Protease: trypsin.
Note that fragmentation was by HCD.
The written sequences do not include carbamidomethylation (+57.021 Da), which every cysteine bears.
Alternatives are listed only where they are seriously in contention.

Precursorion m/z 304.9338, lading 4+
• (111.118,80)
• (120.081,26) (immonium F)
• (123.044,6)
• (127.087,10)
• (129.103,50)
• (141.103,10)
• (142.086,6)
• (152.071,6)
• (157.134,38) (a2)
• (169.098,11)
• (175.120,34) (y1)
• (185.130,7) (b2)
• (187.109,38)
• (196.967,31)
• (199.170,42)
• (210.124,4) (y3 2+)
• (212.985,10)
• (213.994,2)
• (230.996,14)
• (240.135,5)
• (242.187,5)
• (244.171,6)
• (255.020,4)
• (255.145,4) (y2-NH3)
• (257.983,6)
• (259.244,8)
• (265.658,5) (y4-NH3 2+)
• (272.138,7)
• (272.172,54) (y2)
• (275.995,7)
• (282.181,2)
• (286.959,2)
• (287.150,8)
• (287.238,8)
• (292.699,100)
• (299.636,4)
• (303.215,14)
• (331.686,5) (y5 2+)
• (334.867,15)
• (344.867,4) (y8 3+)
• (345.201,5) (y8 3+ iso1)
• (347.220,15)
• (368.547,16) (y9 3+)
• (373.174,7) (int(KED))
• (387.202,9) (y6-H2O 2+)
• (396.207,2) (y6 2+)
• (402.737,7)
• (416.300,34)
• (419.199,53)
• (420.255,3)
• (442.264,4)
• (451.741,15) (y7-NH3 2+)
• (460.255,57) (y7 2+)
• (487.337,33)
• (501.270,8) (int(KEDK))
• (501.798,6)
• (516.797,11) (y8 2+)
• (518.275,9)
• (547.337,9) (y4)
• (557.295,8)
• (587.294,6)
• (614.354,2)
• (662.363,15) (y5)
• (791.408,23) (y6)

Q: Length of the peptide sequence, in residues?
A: It contains 10 residues.

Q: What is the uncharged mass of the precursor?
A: M = (m/z − 1.00728) × 4 = 1215.706 Da.

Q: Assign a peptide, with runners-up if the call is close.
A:
* LALKEDKFPR | 99%

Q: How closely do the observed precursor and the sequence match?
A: The deviation from the calculated m/z of 304.9317 is +7.0 ppm.